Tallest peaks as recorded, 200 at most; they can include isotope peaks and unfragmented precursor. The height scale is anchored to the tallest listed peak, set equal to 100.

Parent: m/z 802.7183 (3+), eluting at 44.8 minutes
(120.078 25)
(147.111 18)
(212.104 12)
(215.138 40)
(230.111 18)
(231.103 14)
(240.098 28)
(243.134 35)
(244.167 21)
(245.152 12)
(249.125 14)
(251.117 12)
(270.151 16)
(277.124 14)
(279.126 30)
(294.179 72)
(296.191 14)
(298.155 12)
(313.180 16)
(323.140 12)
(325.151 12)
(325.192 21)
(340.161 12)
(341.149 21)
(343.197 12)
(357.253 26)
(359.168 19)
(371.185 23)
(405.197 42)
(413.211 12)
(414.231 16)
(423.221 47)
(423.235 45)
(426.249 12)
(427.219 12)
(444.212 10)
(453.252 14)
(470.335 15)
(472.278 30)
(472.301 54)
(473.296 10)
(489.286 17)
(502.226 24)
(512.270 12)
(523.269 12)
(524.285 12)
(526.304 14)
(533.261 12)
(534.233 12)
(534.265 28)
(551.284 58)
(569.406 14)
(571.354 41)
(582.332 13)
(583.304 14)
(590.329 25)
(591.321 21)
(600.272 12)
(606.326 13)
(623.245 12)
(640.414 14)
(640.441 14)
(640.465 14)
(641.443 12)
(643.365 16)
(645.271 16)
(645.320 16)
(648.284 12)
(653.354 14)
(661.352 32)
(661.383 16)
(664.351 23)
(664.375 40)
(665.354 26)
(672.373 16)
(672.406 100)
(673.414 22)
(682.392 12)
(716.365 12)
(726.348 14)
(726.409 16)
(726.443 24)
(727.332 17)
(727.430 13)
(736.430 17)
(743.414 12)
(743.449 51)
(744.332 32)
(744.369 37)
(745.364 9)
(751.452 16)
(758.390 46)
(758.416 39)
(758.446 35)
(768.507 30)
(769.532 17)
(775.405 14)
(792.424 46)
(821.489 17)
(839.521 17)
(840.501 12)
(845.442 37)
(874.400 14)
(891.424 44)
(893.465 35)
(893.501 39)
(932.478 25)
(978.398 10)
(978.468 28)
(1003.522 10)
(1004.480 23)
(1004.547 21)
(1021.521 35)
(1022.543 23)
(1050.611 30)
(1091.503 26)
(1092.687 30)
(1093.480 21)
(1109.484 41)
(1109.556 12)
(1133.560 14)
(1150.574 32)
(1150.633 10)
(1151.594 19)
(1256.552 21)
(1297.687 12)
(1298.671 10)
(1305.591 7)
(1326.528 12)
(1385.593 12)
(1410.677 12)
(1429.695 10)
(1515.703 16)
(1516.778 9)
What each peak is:
294.179: y2
551.284: y4
423.221: y3
792.424: y6
891.424: b9
1109.484: b11
215.138: a2
664.375: y5
243.134: b2
893.465: y7
1021.521: y8
1150.574: y9
534.265: y4-NH3
978.468: b10
1091.503: b11-H2O
120.078: imm F
1004.480: y8-NH3
1256.552: b12
147.111: y1
727.332: b8-NH3
1515.703: y12
645.271: b7
726.348: b8-H2O
775.405: y6-NH3
874.400: b9-NH3
1133.560: y9-NH3
1385.593: b13
343.197: internal TQI
533.261: y4-H2O
1410.677: y11-H2O
444.212: b5
1003.522: y8-H2O
Proposed peptides: {"IEGGSSNVFSMFEQTQIQEFK": "firm"}
Calculated mass: 2405.1209 Da
Precursor error: +5.0 ppm
Precursor neutral mass: 2405.133 Da
Stretches of unproven order: I1-E2, G3-S5, S6-N7, V8-F9

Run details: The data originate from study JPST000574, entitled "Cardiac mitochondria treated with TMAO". Origin (species): Mus musculus. Experimental condition: run type: fraction series; material: cardiac mitochondria; extract: SDS-PAGE in-gel tryptic digest. Digested with trypsin. Mass spectrometer used: TripleTOF 5600.